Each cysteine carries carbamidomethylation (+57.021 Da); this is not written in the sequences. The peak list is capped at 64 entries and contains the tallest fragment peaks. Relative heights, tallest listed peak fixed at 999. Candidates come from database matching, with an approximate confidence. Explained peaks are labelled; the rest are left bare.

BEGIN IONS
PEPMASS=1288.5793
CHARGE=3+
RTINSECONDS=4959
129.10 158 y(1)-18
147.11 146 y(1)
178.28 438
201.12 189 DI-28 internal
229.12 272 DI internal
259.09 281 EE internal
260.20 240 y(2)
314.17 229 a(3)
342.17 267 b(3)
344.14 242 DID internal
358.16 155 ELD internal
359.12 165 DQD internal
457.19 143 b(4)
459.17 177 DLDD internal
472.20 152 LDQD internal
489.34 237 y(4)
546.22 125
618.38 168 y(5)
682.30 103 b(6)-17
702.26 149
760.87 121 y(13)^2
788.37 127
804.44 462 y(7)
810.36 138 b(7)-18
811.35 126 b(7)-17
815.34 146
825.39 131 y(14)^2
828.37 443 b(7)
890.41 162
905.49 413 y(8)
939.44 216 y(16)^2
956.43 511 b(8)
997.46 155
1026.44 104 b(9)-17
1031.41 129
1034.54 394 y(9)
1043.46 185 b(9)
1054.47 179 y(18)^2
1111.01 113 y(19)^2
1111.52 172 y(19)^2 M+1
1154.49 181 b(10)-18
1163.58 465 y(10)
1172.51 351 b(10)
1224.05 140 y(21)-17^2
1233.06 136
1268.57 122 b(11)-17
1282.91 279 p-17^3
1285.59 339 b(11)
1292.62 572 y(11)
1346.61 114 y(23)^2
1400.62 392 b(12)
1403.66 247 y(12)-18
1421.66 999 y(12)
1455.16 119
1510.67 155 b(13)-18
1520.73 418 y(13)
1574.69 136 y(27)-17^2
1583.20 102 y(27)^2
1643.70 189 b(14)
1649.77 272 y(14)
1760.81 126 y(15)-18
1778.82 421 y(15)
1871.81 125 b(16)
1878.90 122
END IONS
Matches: {"[Acetyl]-ADIDNKEQSELDQDLDDVEEVEEEETGEETKLK": "99%"}
Mods: acetylation on the N-terminus; Chemical formula: C158H251N39O73; Bond coverage: 26 of 32; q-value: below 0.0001; Source protein: Nucleosome assembly protein 1-like 1 (NAP1L1, P55209); Organism: Homo sapiens; Order taken from the database: A1-I3, N5-K6, Q13-D14, G27-E28, T30-K31

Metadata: Sample from Homo sapiens. Digestion of the proteins employed trypsin. Acquired on Orbitrap Fusion Lumos with HCD.